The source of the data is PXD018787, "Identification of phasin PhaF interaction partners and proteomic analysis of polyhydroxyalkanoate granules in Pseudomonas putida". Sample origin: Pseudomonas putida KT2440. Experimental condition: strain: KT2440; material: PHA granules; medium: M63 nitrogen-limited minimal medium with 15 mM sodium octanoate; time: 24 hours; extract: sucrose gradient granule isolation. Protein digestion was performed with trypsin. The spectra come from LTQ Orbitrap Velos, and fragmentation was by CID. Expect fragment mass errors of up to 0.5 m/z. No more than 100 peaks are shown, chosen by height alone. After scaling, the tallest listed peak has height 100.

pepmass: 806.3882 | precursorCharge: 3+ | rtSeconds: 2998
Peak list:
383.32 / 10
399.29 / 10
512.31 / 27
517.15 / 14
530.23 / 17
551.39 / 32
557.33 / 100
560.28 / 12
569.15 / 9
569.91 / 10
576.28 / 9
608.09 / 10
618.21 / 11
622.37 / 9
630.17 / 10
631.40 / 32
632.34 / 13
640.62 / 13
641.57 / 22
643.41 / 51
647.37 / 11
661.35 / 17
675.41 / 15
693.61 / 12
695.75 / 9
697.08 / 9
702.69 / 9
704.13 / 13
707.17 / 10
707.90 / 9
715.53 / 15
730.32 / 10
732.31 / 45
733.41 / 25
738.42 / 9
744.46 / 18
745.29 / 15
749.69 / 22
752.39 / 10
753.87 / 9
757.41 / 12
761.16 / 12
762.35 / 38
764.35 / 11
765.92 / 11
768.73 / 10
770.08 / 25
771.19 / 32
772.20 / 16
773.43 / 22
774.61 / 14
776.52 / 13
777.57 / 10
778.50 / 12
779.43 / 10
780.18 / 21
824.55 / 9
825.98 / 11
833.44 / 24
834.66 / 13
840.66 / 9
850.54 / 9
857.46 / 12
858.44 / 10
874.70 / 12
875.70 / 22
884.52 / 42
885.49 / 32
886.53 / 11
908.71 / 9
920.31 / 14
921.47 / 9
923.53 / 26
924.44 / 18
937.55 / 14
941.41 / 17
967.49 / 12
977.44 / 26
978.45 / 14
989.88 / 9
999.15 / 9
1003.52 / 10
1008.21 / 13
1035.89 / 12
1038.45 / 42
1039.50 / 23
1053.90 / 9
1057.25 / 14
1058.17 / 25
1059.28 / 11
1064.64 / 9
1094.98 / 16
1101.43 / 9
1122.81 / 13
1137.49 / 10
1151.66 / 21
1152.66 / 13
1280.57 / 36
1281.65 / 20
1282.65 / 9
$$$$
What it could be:
1) IPLVQN(deam)GTVDLEC(cam)GSTTNNVER, probability 85%
Elemental formula: C99H165N29O39S; Precursor mass error: -4.6 ppm; Share of listed intensity explained: 24%; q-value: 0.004; Protein match: Glutamate / aspartate ABC transporter-periplasmic binding protein (gltI, Q88NY2); Organism: Pseudomonas putida; Measured neutral mass: 2416.143 Da
Labelled peaks:
- y5, 631.40
- y6, 732.31
- y7, 833.44
- y9, 977.44
- y10, 1137.49
- b5, 551.39
- b8, 824.55
- b9, 923.53
- b11, 1151.66
- b12, 1280.57
- b19^2+, 1008.21
- b10 or y19-H2O^2+, 1038.45
- y5 iso1, 632.34
- y6 iso1, 733.41
- b9 iso1, 924.44
- y9 iso1, 978.45
- b12 iso1, 1281.65